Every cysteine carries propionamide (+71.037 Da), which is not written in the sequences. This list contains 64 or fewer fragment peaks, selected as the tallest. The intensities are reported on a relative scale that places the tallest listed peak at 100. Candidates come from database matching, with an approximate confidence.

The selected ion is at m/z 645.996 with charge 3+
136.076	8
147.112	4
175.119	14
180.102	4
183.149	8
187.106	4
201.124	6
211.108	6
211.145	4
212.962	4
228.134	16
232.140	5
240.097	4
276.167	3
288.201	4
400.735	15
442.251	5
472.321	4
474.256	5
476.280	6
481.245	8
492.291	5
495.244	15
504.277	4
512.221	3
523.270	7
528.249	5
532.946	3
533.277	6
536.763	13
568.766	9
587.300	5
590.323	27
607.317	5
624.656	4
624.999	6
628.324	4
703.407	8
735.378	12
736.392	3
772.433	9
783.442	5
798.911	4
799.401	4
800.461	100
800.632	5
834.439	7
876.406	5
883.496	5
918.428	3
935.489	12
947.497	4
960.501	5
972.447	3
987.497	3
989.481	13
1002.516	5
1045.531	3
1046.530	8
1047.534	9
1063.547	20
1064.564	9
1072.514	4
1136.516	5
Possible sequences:
#1 FKHENYGLM(+15.99)PLNSTLR 99%
Mods: oxidation on M9 | Monoisotopic mass: 1934.9673 Da | Intensity explained: 52% | Backbone bonds with an ion: 9 of 15 | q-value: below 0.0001
Peak annotations: 136.076 -> immonium Y | 175.119 -> y1 | 183.149 -> PL-CO internal | 211.145 -> PL internal | 276.167 -> b2 | 288.201 -> y2 | 400.735 -> y7++ | 442.251 -> y8-CH4SO++ | 474.256 -> y8++ | 476.280 -> y4 | 495.244 -> b8++ | 568.766 -> b9++ | 590.323 -> y5 | 703.407 -> y6 | 783.442 -> y7-NH3 | 800.461 -> y7 | 876.406 -> b7 | 883.496 -> y8-CH4SO | 947.497 -> y8 | 972.447 -> b8-NH3 | 989.481 -> b8 | 1072.514 -> b9-CH4SO | 1136.516 -> b9
Likely interfering peptide: VQQTVQDLFGR/2 at m/z 645.84, with 228.134 -> b2 | 232.140 -> y2 | 492.291 -> y4 | 607.317 -> y5 | 735.378 -> y6 | 834.439 -> y7 | 935.489 -> y8 | 1063.547 -> y9

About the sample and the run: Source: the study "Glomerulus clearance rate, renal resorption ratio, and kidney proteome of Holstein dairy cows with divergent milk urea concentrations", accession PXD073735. The sample originates from Bos taurus. Peptides were produced with trypsin as the protease. Data were collected on Q Exactive HF.